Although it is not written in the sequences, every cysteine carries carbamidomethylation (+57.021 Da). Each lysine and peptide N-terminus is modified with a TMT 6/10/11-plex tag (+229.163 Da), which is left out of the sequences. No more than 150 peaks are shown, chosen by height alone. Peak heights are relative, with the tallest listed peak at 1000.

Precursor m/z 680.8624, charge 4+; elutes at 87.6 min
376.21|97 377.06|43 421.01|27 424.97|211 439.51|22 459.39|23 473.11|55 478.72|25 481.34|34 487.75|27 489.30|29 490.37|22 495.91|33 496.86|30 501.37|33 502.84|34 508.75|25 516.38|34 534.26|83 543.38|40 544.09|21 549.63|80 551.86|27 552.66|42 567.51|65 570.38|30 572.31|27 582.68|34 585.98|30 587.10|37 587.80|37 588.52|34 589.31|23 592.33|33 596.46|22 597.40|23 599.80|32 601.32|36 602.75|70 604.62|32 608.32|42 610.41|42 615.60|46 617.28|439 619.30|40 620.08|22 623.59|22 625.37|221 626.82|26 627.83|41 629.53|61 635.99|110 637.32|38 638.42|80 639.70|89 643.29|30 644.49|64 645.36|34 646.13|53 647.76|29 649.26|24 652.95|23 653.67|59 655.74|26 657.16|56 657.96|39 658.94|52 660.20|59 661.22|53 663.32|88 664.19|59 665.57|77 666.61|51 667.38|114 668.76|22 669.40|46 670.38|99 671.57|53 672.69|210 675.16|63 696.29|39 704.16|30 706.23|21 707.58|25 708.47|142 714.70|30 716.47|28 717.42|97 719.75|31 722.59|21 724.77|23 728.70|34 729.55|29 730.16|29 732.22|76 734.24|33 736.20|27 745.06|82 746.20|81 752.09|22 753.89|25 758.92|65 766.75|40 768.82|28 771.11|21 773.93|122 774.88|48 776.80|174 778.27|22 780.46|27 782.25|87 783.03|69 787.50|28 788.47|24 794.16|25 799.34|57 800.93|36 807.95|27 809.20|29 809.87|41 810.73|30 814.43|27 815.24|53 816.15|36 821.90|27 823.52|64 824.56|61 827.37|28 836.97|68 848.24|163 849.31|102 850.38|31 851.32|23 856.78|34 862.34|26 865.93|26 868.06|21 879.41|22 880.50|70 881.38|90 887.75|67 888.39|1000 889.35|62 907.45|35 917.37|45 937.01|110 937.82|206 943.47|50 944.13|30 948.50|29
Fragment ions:
- y1, 376.21
- y3, 534.26
- y6, 848.24
- y6²⁺, 424.97
- b3, 643.29
- b9²⁺, 638.42
- b11²⁺, 717.42
- b12²⁺, 773.93
- b15²⁺, 937.01
- b11-H2O²⁺, 708.47
- y6 13C, 849.31
Proposed sequence: HEM(ox)VVYEAASAIVNLPGCSAK 98%
Theoretical neutral mass: 2719.4079 Da
Mass error: +4.6 ppm
Explained intensity: 14%
Backbone bonds with an ion: 7 of 20
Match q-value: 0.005
Protein: Coatomer subunit gamma-1 (Copg1, Q9QZE5)
Residues: 263-283
Organism: Mus musculus
Precursor neutral mass: 2719.420 Da
Order not fixed by the main ion series: H1-M3, V4-A9, S10-A11, V13-L15, P16-C18, S19-A20

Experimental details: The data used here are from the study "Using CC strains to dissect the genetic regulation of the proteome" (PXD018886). Organism of origin: Mus musculus. The sample: material: liver; strain: Collaborative Cross inbred strains (mixed); mixed: 10 Collaborative Cross mice of both sexes plus pooled reference channel. Peptides were generated by digestion with trypsin. Data were collected with CID fragmentation on Orbitrap Fusion Lumos. Fragments were measured at unit resolution, so match them within 0.5 m/z.